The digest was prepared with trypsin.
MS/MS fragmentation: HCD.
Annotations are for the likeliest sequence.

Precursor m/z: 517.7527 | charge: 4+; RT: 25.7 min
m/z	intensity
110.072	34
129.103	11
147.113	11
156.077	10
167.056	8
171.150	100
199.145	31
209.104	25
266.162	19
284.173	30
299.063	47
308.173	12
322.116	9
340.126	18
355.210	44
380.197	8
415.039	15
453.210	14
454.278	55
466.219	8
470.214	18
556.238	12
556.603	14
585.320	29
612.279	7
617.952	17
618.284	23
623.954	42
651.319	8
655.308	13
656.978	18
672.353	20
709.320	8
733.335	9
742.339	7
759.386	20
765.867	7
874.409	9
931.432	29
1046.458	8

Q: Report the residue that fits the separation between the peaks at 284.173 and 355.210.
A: The observed gap, 71.037, agrees with the residue mass of alanine (A), 71.037.

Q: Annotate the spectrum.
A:
  147.113 y1
  284.173 y2
  355.210 y3
  454.278 y4
  585.320 y5
  672.353 y6
  759.386 y7
  380.197 y7++
  874.409 y8
  931.432 y9
  466.219 y9++
  1046.458 y10
  709.320 y13++
  765.867 y14++
  556.603 y15+++
  623.954 y17+++
  656.978 y18+++
  199.145 b2
  655.308 b12++
  742.339 b14++
  129.103 y1-H2O
  266.162 y2-H2O
  733.335 b14-H2O++
  171.150 a2
  209.104 internal AH
  308.173 internal VAH
  322.116 internal SDH-H2O
  340.126 internal SDH
  453.210 internal SDHL
  110.072 immonium H

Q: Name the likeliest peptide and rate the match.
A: VVSDHLKENN[Deamidated]GDSSMVAHK
Reliability: fairly confident

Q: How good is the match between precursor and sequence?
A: The calculated m/z comes out at 517.7496, for an error of +6.1 ppm.

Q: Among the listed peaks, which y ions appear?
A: y1, y2, y3, y4, y5, y6, y7, y8, y9, y10, y13, y14, y15, y17 and y18.

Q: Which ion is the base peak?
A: Ion a2 is the peak at m/z 171.150: the first 2 residues (VV), charge 1+, minus CO.

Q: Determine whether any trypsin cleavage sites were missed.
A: After K7; 1 in total.